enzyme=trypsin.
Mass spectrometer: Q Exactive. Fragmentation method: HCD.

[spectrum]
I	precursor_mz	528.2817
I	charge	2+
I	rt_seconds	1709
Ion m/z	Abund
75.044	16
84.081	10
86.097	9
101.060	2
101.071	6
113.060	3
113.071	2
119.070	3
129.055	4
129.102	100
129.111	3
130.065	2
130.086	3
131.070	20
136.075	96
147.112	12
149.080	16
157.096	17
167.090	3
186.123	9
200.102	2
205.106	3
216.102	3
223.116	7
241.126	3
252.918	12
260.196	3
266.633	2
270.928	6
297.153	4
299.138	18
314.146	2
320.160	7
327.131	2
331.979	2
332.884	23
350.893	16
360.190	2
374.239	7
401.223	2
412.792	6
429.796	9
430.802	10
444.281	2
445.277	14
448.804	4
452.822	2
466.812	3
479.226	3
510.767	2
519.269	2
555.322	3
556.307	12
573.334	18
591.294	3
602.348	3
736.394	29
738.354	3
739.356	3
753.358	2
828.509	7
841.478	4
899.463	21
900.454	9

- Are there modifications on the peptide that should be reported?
  No modification to report.

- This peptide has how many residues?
  Peptide length = 9 residues.

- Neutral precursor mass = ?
  The expression (m/z − 1.00728) × 2 evaluates to 1054.549 Da.

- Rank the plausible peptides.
  GVYYQANIK (high, 99%)

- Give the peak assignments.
  imm(K-NH3) (84.081), imm(L/I) (86.097), imm(Q) (101.071), a2 (129.102), y1-NH3 (130.086), imm(Y) (136.075), y1 (147.112), b2 (157.096), int(QA) (200.102), y2 (260.196), int(YY-CO) (299.138), int(QAN) (314.146), b3 (320.160), int(YY) (327.131), y6-NH3++ (360.190), y3 (374.239), y4 (445.277), p-H2O++ (519.269), y5-NH3 (556.307), y5 (573.334), y6 (736.394), y7 (899.463)